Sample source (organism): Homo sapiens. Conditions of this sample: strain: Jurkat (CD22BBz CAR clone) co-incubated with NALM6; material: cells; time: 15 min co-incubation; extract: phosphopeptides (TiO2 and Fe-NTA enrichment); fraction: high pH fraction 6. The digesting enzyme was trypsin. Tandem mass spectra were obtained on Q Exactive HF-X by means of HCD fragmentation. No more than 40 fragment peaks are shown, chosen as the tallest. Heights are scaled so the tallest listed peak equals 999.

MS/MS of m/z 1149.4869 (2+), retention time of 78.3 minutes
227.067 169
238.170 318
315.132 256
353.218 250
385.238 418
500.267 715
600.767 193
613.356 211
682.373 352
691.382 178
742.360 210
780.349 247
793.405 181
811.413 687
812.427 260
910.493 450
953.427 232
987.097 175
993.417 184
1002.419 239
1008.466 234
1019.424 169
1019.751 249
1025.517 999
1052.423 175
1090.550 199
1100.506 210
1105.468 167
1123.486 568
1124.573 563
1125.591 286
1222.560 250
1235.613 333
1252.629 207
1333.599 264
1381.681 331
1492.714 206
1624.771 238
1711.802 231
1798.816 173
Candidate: GQESSSDQEQVDVES[+79.9663]IDFSK[+4.0251]
Assignment confidence: very high
Next best: n/a
Mods: phosphorylation on S15 and a SILAC label on K20; Formula: C90H137[2H]4N24O44P; Calculated monoisotopic mass: 2296.9522 Da; Precursor mass error: +3.1 ppm; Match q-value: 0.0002; Taxon: Homo sapiens; Measured neutral mass: 2296.959 Da; Order taken from the database: G1-E3, S4-Q10, V13-E14, S19-K20
What each peak is:
227.067 169 ?
238.170 318 y2
315.132 256 b3
353.218 250 ?
385.238 418 y3
500.267 715 y4
600.767 193 ?
613.356 211 y5
682.373 352 y6-H3PO4
691.382 178 ?
742.360 210 ?
780.349 247 y6
793.405 181 ?
811.413 687 y7-H3PO4
812.427 260 ?
910.493 450 y8-H3PO4
953.427 232 ?
987.097 175 ?
993.417 184 ?
1002.419 239 ?
1008.466 234 y8
1019.424 169 ?
1019.751 249 ?
1025.517 999 y9-H3PO4
1052.423 175 ?
1090.550 199 ?
1100.506 210 p-H3PO4++
1105.468 167 y9-H2O
1123.486 568 y9
1124.573 563 y10-H3PO4
1125.591 286 ?
1222.560 250 y10
1235.613 333 ?
1252.629 207 y11-H3PO4
1333.599 264 y11-NH3
1381.681 331 y12-H3PO4
1492.714 206 ?
1624.771 238 y14-H3PO4
1711.802 231 y15-H3PO4
1798.816 173 y16-H3PO4